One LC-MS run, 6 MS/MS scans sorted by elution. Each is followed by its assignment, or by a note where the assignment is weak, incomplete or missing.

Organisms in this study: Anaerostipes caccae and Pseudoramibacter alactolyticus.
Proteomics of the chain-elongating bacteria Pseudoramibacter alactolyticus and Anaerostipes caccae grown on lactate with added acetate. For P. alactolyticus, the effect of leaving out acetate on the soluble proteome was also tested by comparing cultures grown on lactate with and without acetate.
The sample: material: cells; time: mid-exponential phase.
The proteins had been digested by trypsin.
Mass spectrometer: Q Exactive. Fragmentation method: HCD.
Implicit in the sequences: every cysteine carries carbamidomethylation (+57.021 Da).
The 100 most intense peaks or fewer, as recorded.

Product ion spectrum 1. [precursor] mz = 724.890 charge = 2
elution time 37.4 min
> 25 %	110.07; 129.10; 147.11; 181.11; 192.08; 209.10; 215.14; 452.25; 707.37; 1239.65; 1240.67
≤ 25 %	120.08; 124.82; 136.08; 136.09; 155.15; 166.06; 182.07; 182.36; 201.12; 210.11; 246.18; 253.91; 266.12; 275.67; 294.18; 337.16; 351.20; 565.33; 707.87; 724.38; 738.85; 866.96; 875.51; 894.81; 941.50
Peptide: AHGAAVYNVLTGFK picked at isotope +1
Estimated probability: 99%
Taxon: Pseudoramibacter alactolyticus
Order taken from the database: A1-H2, A5-V6, Y7-V9
Peak identities: immonium H = 110.07; immonium F = 120.08; y(1)-H2O = 129.10; immonium Y = 136.08; y(1) = 147.11; a(2) = 181.11; b(2) = 209.10; b(2) M+1 = 210.11; int. LT = 215.14; b(3) = 266.12; y(2) = 294.18; b(4) = 337.16; y(3) = 351.20; y(4) = 452.25; y(5) = 565.33; prec++ = 724.38; y(8) = 941.50; y(12) = 1239.65

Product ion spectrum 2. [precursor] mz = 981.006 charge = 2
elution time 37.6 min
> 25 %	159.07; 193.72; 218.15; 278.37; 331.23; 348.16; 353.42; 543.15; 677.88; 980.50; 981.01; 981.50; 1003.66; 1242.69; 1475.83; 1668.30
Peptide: SATSADNAAELVIRDDIAK picked at isotope +1
Estimated probability: 60%
Peak identities: b(2) = 159.07; y(2) = 218.15; y(3) = 331.23; prec++ = 980.50; prec++ M+1 = 981.01; y(11) = 1242.69

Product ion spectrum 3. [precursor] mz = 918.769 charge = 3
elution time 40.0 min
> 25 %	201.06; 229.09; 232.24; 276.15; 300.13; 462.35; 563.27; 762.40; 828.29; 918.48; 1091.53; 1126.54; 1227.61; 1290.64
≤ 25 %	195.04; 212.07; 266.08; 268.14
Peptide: NNADSAAYQAEQSLKDIGDKATADEK picked at isotope +1
Estimated probability: 90%
Taxon: Pseudoramibacter alactolyticus
Order taken from the database: D4-S5, A6-L14, K15-D19, K20-A21, T22-D24, E25-K26
Peak identities: b(2)-NH3 = 212.07; b(2) = 229.09; y(2) = 276.15; b(3) = 300.13; y(5) = 563.27; y(7) = 762.40; y(21)++ = 1126.54; y(12) = 1290.64

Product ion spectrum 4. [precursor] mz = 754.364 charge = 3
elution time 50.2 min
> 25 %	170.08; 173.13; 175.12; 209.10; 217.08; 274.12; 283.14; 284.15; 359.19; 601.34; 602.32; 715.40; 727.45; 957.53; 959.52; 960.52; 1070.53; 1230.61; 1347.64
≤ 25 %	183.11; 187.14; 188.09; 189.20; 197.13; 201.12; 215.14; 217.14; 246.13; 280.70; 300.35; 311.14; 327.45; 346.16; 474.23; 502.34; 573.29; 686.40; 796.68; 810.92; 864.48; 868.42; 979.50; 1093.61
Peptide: FYSEICLMEQPFIKDPDK picked at isotope +1
Estimated probability: 90%
Taxon: Pseudoramibacter alactolyticus
Order taken from the database: F1-Y2, S3-L7, M8-Q10, P11-F12, P16-K18
Peak identities: a(2) = 283.14; a(2) M+1 = 284.15; b(2) = 311.14; y(3) = 359.19; y(4) = 474.23; int. PFIKD = 601.34; y(5) = 602.32; y(6) = 715.40; y(8) = 959.52; y(8) M+1 = 960.52; y(9)-NH3 = 1070.53; y(11) = 1347.64

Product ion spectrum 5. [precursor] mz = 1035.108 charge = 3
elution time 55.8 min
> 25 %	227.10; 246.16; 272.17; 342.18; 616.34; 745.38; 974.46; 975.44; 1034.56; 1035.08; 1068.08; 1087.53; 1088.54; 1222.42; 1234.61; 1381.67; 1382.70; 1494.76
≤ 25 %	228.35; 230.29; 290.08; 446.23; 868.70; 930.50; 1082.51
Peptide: DGCIGCGACEAACPEIFFINDEGLAEAR picked at isotope +1
Estimated probability: 90%
Taxon: Pseudoramibacter alactolyticus
Order taken from the database: D1-A12, C13-E15, N20-D21, G23-L24, A25-E26, A27-R28
Peak identities: int. PE = 227.10; y(2) = 246.16; int. CE = 290.08; y(4) = 446.23; y(6) = 616.34; y(7) = 745.38; y(9) = 974.46; y(10) = 1087.53; y(10) M+1 = 1088.54; b(12) = 1222.42; y(11) = 1234.61; y(12) = 1381.67; y(13) = 1494.76

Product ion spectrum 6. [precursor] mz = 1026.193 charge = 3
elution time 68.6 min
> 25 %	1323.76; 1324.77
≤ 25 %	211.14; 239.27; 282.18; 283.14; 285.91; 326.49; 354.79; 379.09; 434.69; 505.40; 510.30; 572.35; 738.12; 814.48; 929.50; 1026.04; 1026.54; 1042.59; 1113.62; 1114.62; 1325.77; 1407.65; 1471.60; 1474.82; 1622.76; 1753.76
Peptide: FYQNLDHFGNTSGASIPLALDELVQIGR picked at isotope +1
Estimated probability: 55%
Peak identities: int. IP = 211.14; int. PLA = 282.18; a(2) = 283.14; y(5) = 572.35; y(7) = 814.48; y(8) = 929.50; y(9) = 1042.59; y(10) = 1113.62; y(10) M+1 = 1114.62; y(12) = 1323.76; y(12) M+1 = 1324.77; y(12) M+2 = 1325.77